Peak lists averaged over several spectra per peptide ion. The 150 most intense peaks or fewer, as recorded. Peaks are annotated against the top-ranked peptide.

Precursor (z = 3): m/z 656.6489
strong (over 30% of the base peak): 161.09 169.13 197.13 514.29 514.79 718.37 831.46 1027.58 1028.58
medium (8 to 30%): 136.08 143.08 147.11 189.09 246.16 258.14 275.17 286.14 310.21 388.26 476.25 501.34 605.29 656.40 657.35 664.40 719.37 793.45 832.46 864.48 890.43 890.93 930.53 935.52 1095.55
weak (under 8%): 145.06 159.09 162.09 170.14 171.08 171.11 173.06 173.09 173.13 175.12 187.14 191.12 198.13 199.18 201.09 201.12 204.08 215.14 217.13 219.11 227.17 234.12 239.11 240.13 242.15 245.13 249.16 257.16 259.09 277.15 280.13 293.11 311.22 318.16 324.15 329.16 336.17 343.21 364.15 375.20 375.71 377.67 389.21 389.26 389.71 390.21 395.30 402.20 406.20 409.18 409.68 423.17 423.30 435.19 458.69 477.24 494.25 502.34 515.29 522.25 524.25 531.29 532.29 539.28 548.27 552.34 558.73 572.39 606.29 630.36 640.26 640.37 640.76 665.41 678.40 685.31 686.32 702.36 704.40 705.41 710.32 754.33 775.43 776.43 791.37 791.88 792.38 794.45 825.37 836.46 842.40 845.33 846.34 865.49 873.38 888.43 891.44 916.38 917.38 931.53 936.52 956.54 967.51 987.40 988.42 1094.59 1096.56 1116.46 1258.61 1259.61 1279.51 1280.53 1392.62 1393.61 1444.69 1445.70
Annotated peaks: 147.11 [y1], 275.17 [y2], 388.26 [y3], 501.34 [y4], 664.40 [y5], 793.45 [y6], 864.48 [y7], 935.52 [y8], 1095.55 [y9], 548.27 [y9 2+], 1258.61 [y10], 1444.69 [y11], 791.37 [y12 2+], 890.43 [y14 2+], 189.09 [b2], 286.14 [b3], 524.25 [b5], 710.32 [b6], 873.38 [b7], 257.16 [y2-H2O], 775.43 [y6-H2O], 776.43 [y6-NH3], 539.28 [y9-H2O 2+], 171.08 [b2-H2O], 161.09 [a2], 258.14 [a3], 318.16 [int(PTH-H2O)], 336.17 [int(PTH)], 364.15 [int(AEY)], 406.20 [int(EYI)], 435.19 [int(AAEY)], 477.24 [int(AEYI)], 522.25 [int(PTHW)], 685.31 [int(PTHWY)], 845.33 [int(PTHWYC[Carbamidomethyl])], 136.08 [imm(Y)], 159.09 [imm(W)], 162.09 [a2 iso1], 389.26 [y3 iso1], 502.34 [y4 iso1], 665.41 [y5 iso1], 686.32 [int(PTHWY) iso1], 791.88 [y12 2+ iso1], 792.38 [y12 2+ iso2], 794.45 [y6 iso1], 846.34 [int(PTHWYC[Carbamidomethyl]) iso1], 865.49 [y7 iso1], 890.93 [y14 2+ iso1], 891.44 [y14 2+ iso2], 936.52 [y8 iso1], 1096.56 [y9 iso1], 1259.61 [y10 iso1], 1445.70 [y11 iso1]
Putative peptide: TSPTHWYC[Carbamidomethyl]AAEYILQK
Confidence: confident, 99%
PTMs: carbamidomethylation on C8
Elemental formula: C90H130N22O26S
Calculated mass: 1966.9247 Da
Cleavages seen: 14 of 15
Taxon: Escherichia coli

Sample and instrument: Organism of origin: Escherichia coli. Fragmentation: HCD.